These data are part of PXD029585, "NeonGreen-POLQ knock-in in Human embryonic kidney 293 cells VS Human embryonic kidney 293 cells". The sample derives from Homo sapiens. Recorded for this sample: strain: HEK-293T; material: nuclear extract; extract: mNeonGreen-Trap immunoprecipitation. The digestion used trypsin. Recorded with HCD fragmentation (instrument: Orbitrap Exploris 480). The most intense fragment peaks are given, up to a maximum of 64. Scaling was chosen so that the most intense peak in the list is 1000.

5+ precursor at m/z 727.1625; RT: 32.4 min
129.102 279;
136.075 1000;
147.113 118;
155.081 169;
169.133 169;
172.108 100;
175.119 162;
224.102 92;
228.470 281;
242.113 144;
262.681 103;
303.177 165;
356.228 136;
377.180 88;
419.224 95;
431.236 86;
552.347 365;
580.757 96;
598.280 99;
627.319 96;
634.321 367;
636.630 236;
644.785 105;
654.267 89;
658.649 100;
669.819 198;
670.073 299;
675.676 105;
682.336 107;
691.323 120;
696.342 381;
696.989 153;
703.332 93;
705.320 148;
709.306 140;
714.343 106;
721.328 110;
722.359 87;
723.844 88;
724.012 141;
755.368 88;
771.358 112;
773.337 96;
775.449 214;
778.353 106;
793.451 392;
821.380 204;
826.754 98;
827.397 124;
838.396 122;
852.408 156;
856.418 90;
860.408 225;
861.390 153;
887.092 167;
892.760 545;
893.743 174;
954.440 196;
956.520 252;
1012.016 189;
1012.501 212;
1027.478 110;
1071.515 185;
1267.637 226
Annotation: 147.113: y1; 419.224: y4; 627.319: y6; 755.368: y7; 856.418: y8; 1071.515: y10; 1267.637: y12; 634.321: y12^2; 838.396: y16^2; 1012.016: y19^2; 860.408: y24^3; 892.760: y25^3; 1027.478: y29^3; 356.228: b3; 552.347: b5; 793.451: b8; 956.520: b9; 129.102: y1-H2O; 775.449: b8-H2O; 155.081: int(PG); 224.102: int(PGS-H2O); 242.113: int(PGS); 654.267: int(PTQSCH); 136.075: imm. Y
Peptide call: KLNPVPGSYPTQSCHPHLSPSHPVSQTQHASGQK (high)
Modified residues: none
Molecular formula: C157H243N49O49S
Calculated mass: 3630.7750 Da
Intensity explained: 49%
Protein match: Rhomboid domain-containing protein 2 (RHBDD2, Q6NTF9)
Location: 246-279
Protein's organism: Homo sapiens
Order taken from the database: K1-N3, P4-V5, P6-S8, T11-H15, P16-L18, S19-H22, P23-V24, S25-Q26, H29-A30, S31-Q33